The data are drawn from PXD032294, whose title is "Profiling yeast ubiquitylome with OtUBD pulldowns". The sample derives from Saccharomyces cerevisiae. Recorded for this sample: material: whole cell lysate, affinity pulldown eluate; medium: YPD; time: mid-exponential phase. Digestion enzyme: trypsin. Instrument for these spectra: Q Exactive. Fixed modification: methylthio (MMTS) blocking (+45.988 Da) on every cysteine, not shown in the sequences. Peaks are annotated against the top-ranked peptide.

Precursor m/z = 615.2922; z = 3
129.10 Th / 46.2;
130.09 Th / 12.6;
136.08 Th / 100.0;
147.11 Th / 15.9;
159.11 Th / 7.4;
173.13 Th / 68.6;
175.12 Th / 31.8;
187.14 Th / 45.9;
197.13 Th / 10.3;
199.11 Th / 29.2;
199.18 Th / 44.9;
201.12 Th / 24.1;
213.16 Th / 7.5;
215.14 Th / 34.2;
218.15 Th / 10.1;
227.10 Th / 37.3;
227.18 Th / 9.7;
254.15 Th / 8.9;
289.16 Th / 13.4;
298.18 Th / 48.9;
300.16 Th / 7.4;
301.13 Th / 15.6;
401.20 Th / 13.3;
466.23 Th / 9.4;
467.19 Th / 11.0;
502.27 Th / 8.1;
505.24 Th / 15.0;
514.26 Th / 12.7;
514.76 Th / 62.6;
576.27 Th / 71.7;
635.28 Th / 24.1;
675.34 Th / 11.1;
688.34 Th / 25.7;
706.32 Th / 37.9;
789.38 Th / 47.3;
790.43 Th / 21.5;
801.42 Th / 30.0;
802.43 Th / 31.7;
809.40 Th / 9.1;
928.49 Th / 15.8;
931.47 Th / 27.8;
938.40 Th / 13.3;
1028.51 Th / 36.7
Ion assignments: 175.12 y1 +R | 289.16 y2 +N | 505.24 y4 +SE | 576.27 y5 +A | 675.34 y6 +V | 789.38 y7 +N | 467.19 b4 | 635.28 b6 +PA | 706.32 b7 +A | 938.40 b9-H2O | 136.08 Y immonium
Rank 1: N[+0.9840]HVDPAAYSVNVASENR (near certain)
Modifications: deamidation on N1
Calculated mass: 1842.8497 Da
Explained intensity: 32%
Bonds covered: 9 of 16
Source protein: Arrestin-related trafficking adapter 6 (ALY1, P36117)